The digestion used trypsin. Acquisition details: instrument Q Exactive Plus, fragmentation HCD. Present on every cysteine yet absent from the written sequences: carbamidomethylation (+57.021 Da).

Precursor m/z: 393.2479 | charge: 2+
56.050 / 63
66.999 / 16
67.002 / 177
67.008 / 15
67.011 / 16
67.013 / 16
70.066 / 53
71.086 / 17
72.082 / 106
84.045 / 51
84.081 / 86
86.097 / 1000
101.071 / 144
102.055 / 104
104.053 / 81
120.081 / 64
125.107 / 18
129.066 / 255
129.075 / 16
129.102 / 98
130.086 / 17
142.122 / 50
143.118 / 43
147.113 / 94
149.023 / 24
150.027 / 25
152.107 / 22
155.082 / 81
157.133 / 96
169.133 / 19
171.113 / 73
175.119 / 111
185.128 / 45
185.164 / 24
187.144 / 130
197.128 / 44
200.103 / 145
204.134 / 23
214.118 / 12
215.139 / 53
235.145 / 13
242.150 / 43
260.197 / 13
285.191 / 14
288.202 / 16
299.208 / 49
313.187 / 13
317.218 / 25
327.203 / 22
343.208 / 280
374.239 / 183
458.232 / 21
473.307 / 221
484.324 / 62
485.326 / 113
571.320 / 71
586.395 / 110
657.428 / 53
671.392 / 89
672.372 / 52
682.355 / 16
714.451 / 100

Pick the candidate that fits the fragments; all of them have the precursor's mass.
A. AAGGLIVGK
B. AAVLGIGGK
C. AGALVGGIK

The answer is C.

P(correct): 99%
What each peak is:
72.082	imm. V
84.081	imm. K-NH3
86.097	imm. L/I
101.071	a2+
129.066	b2+
129.102	y1-H2O+
130.086	y1-NH3+
143.118	int(GI-CO)
147.113	y1+
157.133	int(AL-CO)
171.113	int(GI)
185.128	int(AL)
200.103	b3+
214.118	int(VGG)
242.150	int(GAL)
260.197	y2+
285.191	a4+
299.208	y3-H2O+
313.187	b4+
317.218	y3+
327.203	int(LVGG)
374.239	y4+
473.307	y5+
586.395	y6+
657.428	y7+
714.451	y8+